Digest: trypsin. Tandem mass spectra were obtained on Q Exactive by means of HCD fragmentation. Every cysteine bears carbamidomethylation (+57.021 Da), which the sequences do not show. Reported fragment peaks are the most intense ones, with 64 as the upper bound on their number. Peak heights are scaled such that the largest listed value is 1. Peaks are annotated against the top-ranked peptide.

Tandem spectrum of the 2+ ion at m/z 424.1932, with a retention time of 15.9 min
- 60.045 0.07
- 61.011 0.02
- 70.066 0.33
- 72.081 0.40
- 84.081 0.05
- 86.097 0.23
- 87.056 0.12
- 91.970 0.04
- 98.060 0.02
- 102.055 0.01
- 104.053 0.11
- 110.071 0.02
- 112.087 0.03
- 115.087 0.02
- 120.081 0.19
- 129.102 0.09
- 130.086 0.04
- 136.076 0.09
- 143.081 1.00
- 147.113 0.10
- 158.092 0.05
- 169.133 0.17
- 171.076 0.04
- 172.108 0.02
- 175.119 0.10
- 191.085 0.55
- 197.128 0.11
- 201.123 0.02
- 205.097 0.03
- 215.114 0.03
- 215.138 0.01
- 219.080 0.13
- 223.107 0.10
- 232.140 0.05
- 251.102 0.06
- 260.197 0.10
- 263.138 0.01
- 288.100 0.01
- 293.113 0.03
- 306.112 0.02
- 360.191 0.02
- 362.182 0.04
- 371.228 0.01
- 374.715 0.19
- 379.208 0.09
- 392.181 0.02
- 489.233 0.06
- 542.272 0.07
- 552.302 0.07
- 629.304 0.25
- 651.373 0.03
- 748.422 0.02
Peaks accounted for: 175.119 -> y(1) +R, 232.140 -> y(2) +G, 379.208 -> y(3) +F, 542.272 -> y(4) +Y, 629.304 -> y(5) +S, 219.080 -> b(2) +SM, 306.112 -> b(3) +S, 158.092 -> y(1)-NH3, 215.114 -> y(2)-NH3, 362.182 -> y(3)-NH3, 288.100 -> b(3)-H2O, 60.045 -> a(1), 191.085 -> a(2), 104.053 -> immonium M, 112.087 -> immonium R-NH3, 120.081 -> immonium F, 136.076 -> immonium Y
Rank 1: SMSYFGR (99%)
Modifications: none | Formula: C37H54N10O11S | Precursor mass error: +2.9 ppm | Explained intensity: 34% | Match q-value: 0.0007 | Neutral mass: 846.372 Da